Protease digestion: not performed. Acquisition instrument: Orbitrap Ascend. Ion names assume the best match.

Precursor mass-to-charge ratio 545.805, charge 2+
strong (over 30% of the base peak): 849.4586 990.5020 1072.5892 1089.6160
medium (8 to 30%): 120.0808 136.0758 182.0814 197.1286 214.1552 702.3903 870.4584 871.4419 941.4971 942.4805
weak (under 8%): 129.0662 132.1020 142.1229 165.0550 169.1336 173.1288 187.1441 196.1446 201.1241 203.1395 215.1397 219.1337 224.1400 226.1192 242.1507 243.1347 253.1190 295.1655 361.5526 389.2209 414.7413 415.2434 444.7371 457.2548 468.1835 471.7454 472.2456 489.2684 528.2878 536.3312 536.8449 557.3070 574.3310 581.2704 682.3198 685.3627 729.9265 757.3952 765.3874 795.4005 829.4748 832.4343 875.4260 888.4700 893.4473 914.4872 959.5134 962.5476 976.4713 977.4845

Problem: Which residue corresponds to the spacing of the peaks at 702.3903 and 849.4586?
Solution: A difference of 147.0683 is observed; it matches phenylalanine (F), residue mass 147.0684.

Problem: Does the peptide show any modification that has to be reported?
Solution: No modification to report.

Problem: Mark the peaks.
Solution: 132.1020 -> y1, 203.1395 -> y2, 574.3310 -> y5, 702.3903 -> y6, 849.4586 -> y7, 962.5476 -> y8, 242.1507 -> b2, 389.2209 -> b3, 888.4700 -> b7, 444.7371 -> b7^2+, 959.5134 -> b8, 557.3070 -> y5-NH3, 685.3627 -> y6-NH3, 832.4343 -> y7-NH3, 224.1400 -> b2-H2O, 757.3952 -> b6-NH3, 870.4584 -> b7-H2O, 871.4419 -> b7-NH3, 941.4971 -> b8-H2O, 942.4805 -> b8-NH3, 471.7454 -> b8-NH3^2+, 214.1552 -> a2, 120.0808 -> Imm-F

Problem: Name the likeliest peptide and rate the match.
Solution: QLFQRTNAL (99%)